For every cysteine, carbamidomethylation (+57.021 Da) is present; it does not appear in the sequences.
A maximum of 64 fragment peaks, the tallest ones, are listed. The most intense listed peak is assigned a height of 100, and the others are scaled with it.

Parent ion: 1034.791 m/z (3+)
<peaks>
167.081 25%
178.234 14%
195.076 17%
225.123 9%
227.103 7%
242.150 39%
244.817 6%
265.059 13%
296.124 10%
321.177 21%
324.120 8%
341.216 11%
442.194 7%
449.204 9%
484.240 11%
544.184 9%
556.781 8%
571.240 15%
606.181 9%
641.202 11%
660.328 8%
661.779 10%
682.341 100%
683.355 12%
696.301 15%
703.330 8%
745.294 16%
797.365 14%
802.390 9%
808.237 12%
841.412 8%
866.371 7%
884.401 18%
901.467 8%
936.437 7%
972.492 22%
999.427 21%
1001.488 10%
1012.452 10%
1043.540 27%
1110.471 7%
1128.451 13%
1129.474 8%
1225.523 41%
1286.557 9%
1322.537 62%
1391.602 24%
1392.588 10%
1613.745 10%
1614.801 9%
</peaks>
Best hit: IQVSSEKEAAPDTGAEPS(+79.97)PEDSDPTYSSK [high]
Chemical formula: C126H197N32O57P
Calculated mass: 3101.3238 Da
Bond coverage: 14 of 28
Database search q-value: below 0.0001
Protein: Cell cycle and apoptosis regulator protein 2 (Ccar2, Q8VDP4)
Residues: 281-309
Protein's organism: Mus musculus
Observed mass: 3101.351 Da
Fragment assignments:
321.177,y3
484.240,y4
682.341,y6
797.365,y7
884.401,y8
999.427,y9
1128.451,y10
1225.523,y11
745.294,y13++
242.150,b2
341.216,b3
901.467,b8
972.492,b9
1043.540,b10
1613.745,b16
1391.602,b26++
1110.471,y10-H2O
696.301,y13-H3PO4++
225.123,b2-NH3
227.103,int EP
265.059,int PS(+79.97)
442.194,int PDTGA
449.204,int PTYS
571.240,int PDTGAE
606.181,int PS(+79.97)PED

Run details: Source species: Mus musculus. Protease used: trypsin. For these measurements the instrument was Orbitrap Fusion Lumos and fragmentation was done by HCD.